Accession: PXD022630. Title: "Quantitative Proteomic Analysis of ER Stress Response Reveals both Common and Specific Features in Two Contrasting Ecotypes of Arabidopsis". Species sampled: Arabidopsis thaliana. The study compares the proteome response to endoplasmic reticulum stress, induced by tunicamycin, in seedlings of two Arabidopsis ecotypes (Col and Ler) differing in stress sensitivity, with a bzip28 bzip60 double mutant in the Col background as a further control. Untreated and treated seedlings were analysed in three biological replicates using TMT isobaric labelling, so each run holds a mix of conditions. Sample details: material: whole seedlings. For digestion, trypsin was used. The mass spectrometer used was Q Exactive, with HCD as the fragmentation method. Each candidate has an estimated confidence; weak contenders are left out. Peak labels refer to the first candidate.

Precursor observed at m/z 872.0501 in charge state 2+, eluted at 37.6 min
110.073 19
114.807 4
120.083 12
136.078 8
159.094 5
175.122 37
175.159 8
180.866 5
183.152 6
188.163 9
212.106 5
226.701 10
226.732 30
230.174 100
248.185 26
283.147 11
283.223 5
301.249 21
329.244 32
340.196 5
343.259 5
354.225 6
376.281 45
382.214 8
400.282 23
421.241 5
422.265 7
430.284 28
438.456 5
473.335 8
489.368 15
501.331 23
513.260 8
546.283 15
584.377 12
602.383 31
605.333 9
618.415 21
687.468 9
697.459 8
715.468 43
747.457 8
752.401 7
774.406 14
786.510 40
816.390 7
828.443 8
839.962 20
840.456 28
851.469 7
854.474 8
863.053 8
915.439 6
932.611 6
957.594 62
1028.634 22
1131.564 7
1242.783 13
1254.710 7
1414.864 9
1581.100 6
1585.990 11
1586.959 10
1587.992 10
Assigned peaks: 376.281 [y1 +K(+229.16)] | 489.368 [y2 +I] | 618.415 [y3 +E] | 747.457 [y4 +E] | 957.594 [y6 +PL] | 1028.634 [y7 +A] | 1242.783 [y9 +TL] | 1414.864 [y11 +AT] | 329.244 [b1 +(+229.16)-V] | 400.282 [b2 +A] | 501.331 [b3 +T] | 602.383 [b4 +T] | 715.468 [b5 +L] | 786.510 [b6 +A] | 584.377 [b4-H2O] | 697.459 [b5-H2O] | 301.249 [a1] | 473.335 [a3] | 687.468 [a5] | 863.053 [prec-H2O^2] | 340.196 [int. PLE] | 230.174 [tag ion]
Match: (+229.16)-VATTLAPLEEIK(+229.16) 99%
PTMs: a TMT 6/10/11-plex tag on the N-terminus and a TMT 6/10/11-plex tag on K12 | Molecular formula: C74[13C]8H141N15[15N]2O23 | Explained intensity: 55% | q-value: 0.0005 | Peptide ends: one end was not made by the enzyme | Residues whose order the peaks leave open: P7-L8